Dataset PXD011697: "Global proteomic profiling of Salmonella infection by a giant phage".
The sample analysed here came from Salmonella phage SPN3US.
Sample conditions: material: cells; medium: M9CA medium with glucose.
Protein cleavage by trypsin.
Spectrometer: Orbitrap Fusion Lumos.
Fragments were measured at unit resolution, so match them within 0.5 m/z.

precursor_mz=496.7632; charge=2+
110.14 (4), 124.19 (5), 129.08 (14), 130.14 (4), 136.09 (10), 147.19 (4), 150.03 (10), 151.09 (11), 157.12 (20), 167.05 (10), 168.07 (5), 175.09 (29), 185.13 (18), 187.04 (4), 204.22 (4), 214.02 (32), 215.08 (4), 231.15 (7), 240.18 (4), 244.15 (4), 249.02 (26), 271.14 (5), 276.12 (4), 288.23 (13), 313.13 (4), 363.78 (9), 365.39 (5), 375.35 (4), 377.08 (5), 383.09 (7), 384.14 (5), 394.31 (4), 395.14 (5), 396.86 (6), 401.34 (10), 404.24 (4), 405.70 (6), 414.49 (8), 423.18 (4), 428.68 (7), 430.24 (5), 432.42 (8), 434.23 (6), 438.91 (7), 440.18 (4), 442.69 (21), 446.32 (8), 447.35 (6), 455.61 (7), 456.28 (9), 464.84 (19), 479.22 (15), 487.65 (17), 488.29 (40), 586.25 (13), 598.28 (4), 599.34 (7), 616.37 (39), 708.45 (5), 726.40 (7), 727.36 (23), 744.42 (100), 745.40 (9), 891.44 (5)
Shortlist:
  TM(+15.99)QQSLIR	0.99
Molecular formula: C40H73N13O14S | Intensity explained: 53% | Backbone bonds with an ion: 7 of 7 | Neutral mass: 991.512 Da
Fragment matches:
110.14 4 unknown
124.19 5 unknown
129.08 14 unknown
130.14 4 unknown
136.09 10 unknown
147.19 4 unknown
150.03 10 unknown
151.09 11 unknown
157.12 20 y1-H2O
167.05 10 unknown
168.07 5 unknown
175.09 29 y1
185.13 18 unknown
187.04 4 unknown
204.22 4 unknown
214.02 32 unknown
215.08 4 unknown
231.15 7 b2-H2O
240.18 4 unknown
244.15 4 unknown
249.02 26 b2
271.14 5 y2-NH3
276.12 4 unknown
288.23 13 y2
313.13 4 unknown
363.78 9 y6-H2O²⁺
365.39 5 unknown
375.35 4 unknown
377.08 5 b3
383.09 7 unknown
384.14 5 unknown
394.31 4 unknown
395.14 5 unknown
396.86 6 unknown
401.34 10 y3
404.24 4 unknown
405.70 6 unknown
414.49 8 unknown
423.18 4 unknown
428.68 7 unknown
430.24 5 unknown
432.42 8 unknown
434.23 6 unknown
438.91 7 unknown
440.18 4 unknown
442.69 21 unknown
446.32 8 y7²⁺
447.35 6 unknown
455.61 7 unknown
456.28 9 unknown
464.84 19 unknown
479.22 15 unknown
487.65 17 p-H2O²⁺
488.29 40 y4
586.25 13 unknown
598.28 4 y5-H2O
599.34 7 y5-NH3
616.37 39 y5
708.45 5 unknown
726.40 7 y6-H2O
727.36 23 y6-NH3
744.42 100 y6
745.40 9 y6 M+1
891.44 5 y7